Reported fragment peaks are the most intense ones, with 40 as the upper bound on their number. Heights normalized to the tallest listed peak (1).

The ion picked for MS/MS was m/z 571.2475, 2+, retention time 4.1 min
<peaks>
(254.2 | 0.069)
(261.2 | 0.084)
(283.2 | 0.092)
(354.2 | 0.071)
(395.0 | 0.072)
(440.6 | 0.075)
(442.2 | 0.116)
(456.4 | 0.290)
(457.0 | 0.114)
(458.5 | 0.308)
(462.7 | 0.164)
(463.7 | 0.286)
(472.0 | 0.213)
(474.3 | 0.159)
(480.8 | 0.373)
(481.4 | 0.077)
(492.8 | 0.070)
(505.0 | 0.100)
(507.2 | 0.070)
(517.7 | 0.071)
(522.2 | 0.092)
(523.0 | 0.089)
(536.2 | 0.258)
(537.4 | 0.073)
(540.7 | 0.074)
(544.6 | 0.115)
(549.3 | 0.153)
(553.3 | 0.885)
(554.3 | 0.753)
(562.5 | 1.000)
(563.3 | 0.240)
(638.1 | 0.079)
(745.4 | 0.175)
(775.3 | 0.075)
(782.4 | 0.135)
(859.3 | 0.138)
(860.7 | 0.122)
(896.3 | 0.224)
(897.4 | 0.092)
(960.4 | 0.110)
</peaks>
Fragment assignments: y2 = 283.2, y6 = 782.4, y7 = 896.3, b5 = 474.3, b7 = 745.4, b8 = 859.3, b9 = 960.4, b9(2+) = 480.8, precursor-18(2+) = 562.5, y7 iso1 = 897.4
Candidate: SSANNRDNTY
How sure: very high, 99%
Molecular formula: C44H68N16O20; Monoisotopic mass: 1140.4796 Da; Precursor error: +0.8 ppm; Protein: Fibrinogen alpha chain (FGA, P02671); Residues: 118-127; Organism: Homo sapiens; Observed mass: 1140.480 Da

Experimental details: Material from Homo sapiens was analysed. Conditions of this sample: method: Orbitrap Fusion Lumos, chymotrypsin digest, CID. Digestion: chymotrypsin. Fragmentation was done with CID. Fragment m/z values are accurate only to about 0.5.